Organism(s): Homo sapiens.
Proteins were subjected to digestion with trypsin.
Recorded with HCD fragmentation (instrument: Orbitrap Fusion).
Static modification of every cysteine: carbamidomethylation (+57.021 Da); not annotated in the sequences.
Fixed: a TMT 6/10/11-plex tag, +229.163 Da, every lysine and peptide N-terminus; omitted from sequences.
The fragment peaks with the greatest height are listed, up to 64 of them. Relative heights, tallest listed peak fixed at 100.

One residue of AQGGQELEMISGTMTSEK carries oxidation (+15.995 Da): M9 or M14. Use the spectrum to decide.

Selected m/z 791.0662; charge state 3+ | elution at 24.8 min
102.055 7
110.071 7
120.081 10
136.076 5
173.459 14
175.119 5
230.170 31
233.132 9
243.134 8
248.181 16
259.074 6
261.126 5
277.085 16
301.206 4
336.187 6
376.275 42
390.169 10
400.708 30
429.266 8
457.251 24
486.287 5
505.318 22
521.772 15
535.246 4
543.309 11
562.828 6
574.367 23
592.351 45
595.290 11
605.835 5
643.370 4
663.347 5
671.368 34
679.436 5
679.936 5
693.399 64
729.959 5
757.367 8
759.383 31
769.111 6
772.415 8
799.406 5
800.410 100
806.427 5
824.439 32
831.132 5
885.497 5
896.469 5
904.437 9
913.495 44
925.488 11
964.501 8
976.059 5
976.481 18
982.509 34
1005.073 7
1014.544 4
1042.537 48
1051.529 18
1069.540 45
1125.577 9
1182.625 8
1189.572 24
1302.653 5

Putting the modification on M9 matches y5 at 824.439, y7 at 982.509 and y8 at 1069.540; putting it on M14 does not. The peptide is AQGGQELEM[+15.9949]ISGTMTSEK, with the modification on M9.

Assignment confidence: 99%
What each peak is: 800.410 b6, 693.399 y4, 1042.537 b8, 1069.540 y8, 592.351 y3, 913.495 b7, 376.275 y1, 671.368 b5, 982.509 y7, 824.439 y5, 230.170 cleaved tag, 1189.572 b9, 505.318 y2, 1051.529 y8-H2O, 277.085 EM[+15.9949] internal, 925.488 y6, 543.309 b4, 390.169 LEM[+15.9949] internal, 1125.577 b9-CH4SO, 233.132 M[+15.9949]I-CO internal, 429.266 b2, 1182.625 y9, 772.415 a6, 964.501 y7-H2O, 243.134 EL internal, 102.055 E immonium, 259.074 EM[+15.9949]-H2O internal, 261.126 M[+15.9949]I internal, 486.287 b3, 896.469 b7-NH3, 806.427 y5-H2O, 885.497 a7, 1302.653 b10, 1014.544 a8, 301.206 b1, 643.370 a5